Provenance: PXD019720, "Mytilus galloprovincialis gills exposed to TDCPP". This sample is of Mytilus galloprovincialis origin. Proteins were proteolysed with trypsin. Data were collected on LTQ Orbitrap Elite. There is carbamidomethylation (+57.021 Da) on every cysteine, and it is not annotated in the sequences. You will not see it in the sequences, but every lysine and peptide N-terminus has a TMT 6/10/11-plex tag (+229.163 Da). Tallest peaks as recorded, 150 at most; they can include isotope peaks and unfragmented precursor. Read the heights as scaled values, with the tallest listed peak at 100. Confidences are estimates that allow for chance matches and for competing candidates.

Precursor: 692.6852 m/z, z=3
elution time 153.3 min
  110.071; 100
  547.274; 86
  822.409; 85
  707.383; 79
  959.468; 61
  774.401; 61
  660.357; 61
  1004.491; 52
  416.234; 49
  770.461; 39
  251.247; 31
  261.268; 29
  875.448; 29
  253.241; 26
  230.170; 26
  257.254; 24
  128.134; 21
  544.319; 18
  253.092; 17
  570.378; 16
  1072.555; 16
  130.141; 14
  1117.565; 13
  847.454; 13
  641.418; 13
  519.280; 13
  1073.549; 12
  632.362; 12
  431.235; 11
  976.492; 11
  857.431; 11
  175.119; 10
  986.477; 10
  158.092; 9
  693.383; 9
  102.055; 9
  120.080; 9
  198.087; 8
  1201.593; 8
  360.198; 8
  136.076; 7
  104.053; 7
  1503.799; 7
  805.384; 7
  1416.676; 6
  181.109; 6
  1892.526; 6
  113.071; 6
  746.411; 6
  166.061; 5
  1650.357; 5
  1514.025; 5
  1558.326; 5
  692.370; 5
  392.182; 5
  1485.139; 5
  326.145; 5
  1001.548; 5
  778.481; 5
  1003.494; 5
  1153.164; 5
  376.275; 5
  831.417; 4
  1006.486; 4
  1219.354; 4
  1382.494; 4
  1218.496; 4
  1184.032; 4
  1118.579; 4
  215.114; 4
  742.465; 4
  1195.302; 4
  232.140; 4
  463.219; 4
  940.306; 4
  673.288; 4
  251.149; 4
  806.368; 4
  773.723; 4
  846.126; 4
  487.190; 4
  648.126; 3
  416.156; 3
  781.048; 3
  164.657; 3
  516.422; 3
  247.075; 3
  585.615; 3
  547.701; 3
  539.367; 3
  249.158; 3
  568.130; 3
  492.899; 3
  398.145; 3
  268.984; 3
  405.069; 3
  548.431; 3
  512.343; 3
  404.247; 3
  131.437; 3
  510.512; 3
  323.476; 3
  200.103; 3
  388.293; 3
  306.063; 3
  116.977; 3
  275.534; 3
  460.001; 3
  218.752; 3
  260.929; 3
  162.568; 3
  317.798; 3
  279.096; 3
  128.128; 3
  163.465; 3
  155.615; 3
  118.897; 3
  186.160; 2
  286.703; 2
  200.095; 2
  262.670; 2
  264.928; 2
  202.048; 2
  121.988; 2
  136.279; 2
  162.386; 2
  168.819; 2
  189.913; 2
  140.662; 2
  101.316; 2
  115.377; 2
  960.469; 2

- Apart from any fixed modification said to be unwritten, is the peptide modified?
  No.

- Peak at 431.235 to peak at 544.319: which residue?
  The interval measures 113.084 and matches leucine or isoleucine (L/I), residue mass 113.084.

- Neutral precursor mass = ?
  M = (m/z − 1.00728) × 3 = 2075.034 Da.

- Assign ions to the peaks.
  175.119 → y1
232.140 → y2
360.198 → y3
431.235 → y4
544.319 → y5
707.383 → y6
822.409 → y7
959.468 → y8
1072.555 → y9
1201.593 → y10
1416.676 → y12
416.234 → b2
547.274 → b3
660.357 → b4
774.401 → b5
875.448 → b6
1004.491 → b7
1117.565 → b8
158.092 → y1-17
215.114 → y2-17
805.384 → y7-17
857.431 → b6-18
986.477 → b7-18
519.280 → a3
632.362 → a4
746.411 → a5
847.454 → a6
976.492 → a7
200.103 → internal AQ
247.075 → internal DM
251.149 → internal LH
253.092 → internal HD
279.096 → internal DY
392.182 → internal DYL
416.156 → internal HDY
463.219 → internal DYLA
102.055 → imm. E
104.053 → imm. M
110.071 → imm. H
136.076 → imm. Y
230.170 → intact tag
128.128 → reporter
128.134 → reporter
130.141 → reporter
960.469 → y8 M+1

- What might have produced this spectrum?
  ADMINTELHDYLAQGR (99%)

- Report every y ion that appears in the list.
  y1, y2, y3, y4, y5, y6, y7, y8, y9, y10 and y12.

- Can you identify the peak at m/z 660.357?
  m/z 660.357 is due to b4, that is, the first 4 residues (ADMI), charge 1+.